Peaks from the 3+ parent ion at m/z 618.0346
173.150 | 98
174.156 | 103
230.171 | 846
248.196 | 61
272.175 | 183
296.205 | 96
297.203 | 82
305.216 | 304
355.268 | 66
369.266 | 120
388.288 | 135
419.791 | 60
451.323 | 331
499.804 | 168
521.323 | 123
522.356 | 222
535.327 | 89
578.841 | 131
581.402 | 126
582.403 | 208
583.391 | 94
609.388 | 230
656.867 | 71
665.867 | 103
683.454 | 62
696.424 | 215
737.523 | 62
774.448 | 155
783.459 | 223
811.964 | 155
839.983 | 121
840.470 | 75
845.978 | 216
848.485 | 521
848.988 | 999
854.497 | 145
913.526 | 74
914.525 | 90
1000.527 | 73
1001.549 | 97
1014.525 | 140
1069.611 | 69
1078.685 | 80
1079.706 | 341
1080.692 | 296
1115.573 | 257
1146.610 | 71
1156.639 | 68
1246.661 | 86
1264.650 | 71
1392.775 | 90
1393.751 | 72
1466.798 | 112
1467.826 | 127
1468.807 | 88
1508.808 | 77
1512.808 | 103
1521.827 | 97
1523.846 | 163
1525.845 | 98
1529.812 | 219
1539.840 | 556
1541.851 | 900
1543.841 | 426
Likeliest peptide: [+304.2071]-K[+304.2071]TC[+57.0215]ASSSAK[+304.2071]
Probability: 99%
Precursor mass error: +6.1 ppm
Matched intensity: 24%
Bond coverage: 8 of 8
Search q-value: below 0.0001
Source protein: Arf-GAP with SH3 domain, ANK repeat and PH domain-containing protein 1 (Asap1, Q9QWY8)
Location: 570-578
Species: Mus musculus
Neutral mass: 1851.082 Da
Identified fragments:
mz,ion
451.32,y1
305.22,intact tag
1115.57,y8
609.39,y3
783.46,y5
522.36,y2
696.42,y4
499.80,b3^2
854.50,y6
1014.53,y7
578.84,b5^2
369.27,b1^2
665.87,b7^2
535.33,b4^2
656.87,b7-H2O^2
737.52,b1
419.79,b2^2

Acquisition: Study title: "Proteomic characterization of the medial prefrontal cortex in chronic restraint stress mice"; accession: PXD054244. The sample originates from Mus musculus. Recorded for this sample: material: medial prefrontal cortex. Protease used: trypsin. Note that the instrument was Orbitrap Fusion Lumos.